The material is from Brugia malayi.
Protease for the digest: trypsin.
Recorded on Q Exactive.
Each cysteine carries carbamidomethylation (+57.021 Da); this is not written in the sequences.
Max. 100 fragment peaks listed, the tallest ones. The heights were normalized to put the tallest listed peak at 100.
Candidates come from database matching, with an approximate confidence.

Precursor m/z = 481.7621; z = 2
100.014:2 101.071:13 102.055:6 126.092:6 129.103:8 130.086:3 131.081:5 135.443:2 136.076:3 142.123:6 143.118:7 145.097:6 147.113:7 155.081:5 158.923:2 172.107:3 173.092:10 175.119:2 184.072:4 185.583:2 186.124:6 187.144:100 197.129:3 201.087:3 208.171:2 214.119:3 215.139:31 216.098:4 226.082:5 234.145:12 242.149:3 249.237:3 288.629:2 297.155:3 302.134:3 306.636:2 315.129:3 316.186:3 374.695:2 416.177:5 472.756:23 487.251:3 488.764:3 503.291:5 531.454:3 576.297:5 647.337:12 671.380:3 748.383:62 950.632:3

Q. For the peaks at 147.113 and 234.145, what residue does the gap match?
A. Between the peaks lies a gap of 87.032, matching serine (S), for which the residue mass is 87.032.

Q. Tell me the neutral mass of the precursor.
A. 961.510 Da = 2 × (m/z − 1.00728).

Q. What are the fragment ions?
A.
y1 +K	147.113
y2 +S	234.145
y5 +ENV	576.297
y6 +A	647.337
y7 +T	748.383
y7^2+	374.695
b2 +TL	215.139
b3 +T	316.186
y1-H2O	129.103
y1-NH3	130.086
b2-H2O	197.129
a2	187.144
prec-H2O^2+	472.756
internal-TA-CO	145.097
internal-TA-H2O	155.081
internal-TA	173.092
internal-NV-CO	186.124
internal-AE	201.087
internal-NV	214.119
internal-TAE	302.134
internal-AEN	315.129
internal-TAEN	416.177
imm E	102.055

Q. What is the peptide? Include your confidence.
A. TLTAENVSK
Estimated confidence: 0.99

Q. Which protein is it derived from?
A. Bm6990 (Bm6990, A0A1U7F3R9), residues 575 to 583 (not unique: other genes encoding it, 1).

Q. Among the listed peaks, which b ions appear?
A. b2 and b3.

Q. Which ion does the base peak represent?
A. Ion: a2. m/z: 187.144. Corresponds to the first 2 residues (TL), charge 1+, minus CO.